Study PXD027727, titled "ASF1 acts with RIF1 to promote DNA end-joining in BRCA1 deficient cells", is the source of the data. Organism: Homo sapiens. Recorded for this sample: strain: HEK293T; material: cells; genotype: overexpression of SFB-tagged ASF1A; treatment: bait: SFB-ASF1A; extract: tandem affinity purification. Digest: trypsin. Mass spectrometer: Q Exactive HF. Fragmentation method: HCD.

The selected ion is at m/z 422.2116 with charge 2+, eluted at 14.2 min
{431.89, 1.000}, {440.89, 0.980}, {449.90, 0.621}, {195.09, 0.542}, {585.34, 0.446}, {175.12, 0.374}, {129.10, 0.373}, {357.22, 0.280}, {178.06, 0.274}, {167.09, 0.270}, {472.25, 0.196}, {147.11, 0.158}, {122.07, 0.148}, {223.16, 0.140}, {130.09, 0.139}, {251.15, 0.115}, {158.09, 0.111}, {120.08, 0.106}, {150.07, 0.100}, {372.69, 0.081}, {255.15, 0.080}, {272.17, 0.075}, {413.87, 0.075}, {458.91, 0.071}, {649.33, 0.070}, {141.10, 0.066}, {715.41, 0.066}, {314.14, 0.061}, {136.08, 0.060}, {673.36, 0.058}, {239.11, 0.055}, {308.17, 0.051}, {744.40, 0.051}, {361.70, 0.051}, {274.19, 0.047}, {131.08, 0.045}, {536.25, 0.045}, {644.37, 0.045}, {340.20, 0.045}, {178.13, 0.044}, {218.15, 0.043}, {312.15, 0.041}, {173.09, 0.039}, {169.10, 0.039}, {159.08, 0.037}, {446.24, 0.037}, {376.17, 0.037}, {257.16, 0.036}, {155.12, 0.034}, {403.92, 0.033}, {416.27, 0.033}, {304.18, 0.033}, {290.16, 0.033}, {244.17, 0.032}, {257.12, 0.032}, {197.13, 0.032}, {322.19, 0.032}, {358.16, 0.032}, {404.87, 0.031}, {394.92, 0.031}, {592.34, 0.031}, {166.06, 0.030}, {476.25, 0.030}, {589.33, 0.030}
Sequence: GHLDM[Oxidation]VR, confident
Mods: oxidation on M5; Molecular formula: C34H58N12O11S; Theoretical neutral mass: 842.4069 Da; Bond coverage: 4 of 6; Protein's organism: Homo sapiens; Precursor neutral mass: 842.409 Da
What each peak is:
{431.89, 1.000} [n/a], {440.89, 0.980} [n/a], {449.90, 0.621} [n/a], {195.09, 0.542} [b2], {585.34, 0.446} [y5-CH4SO], {175.12, 0.374} [y1], {129.10, 0.373} [n/a], {357.22, 0.280} [y3-CH4SO], {178.06, 0.274} [n/a], {167.09, 0.270} [a2], {472.25, 0.196} [y4-CH4SO], {147.11, 0.158} [n/a], {122.07, 0.148} [n/a], {223.16, 0.140} [n/a], {130.09, 0.139} [n/a], {251.15, 0.115} [n/a], {158.09, 0.111} [y1-NH3], {120.08, 0.106} [n/a], {150.07, 0.100} [n/a], {372.69, 0.081} [n/a], {255.15, 0.080} [n/a], {272.17, 0.075} [n/a], {413.87, 0.075} [n/a], {458.91, 0.071} [n/a], {649.33, 0.070} [y5], {141.10, 0.066} [n/a], {715.41, 0.066} [n/a], {314.14, 0.061} [n/a], {136.08, 0.060} [n/a], {673.36, 0.058} [n/a], {239.11, 0.055} [n/a], {308.17, 0.051} [b3], {744.40, 0.051} [n/a], {361.70, 0.051} [n/a], {274.19, 0.047} [y2], {131.08, 0.045} [n/a], {536.25, 0.045} [y4], {644.37, 0.045} [n/a], {340.20, 0.045} [n/a], {178.13, 0.044} [n/a], {218.15, 0.043} [n/a], {312.15, 0.041} [n/a], {173.09, 0.039} [n/a], {169.10, 0.039} [n/a], {159.08, 0.037} [n/a], {446.24, 0.037} [n/a], {376.17, 0.037} [n/a], {257.16, 0.036} [y2-NH3], {155.12, 0.034} [n/a], {403.92, 0.033} [n/a], {416.27, 0.033} [n/a], {304.18, 0.033} [n/a], {290.16, 0.033} [b3-H2O], {244.17, 0.032} [n/a], {257.12, 0.032} [n/a], {197.13, 0.032} [n/a], {322.19, 0.032} [n/a], {358.16, 0.032} [n/a], {404.87, 0.031} [n/a], {394.92, 0.031} [n/a], {592.34, 0.031} [n/a], {166.06, 0.030} [n/a], {476.25, 0.030} [n/a], {589.33, 0.030} [n/a]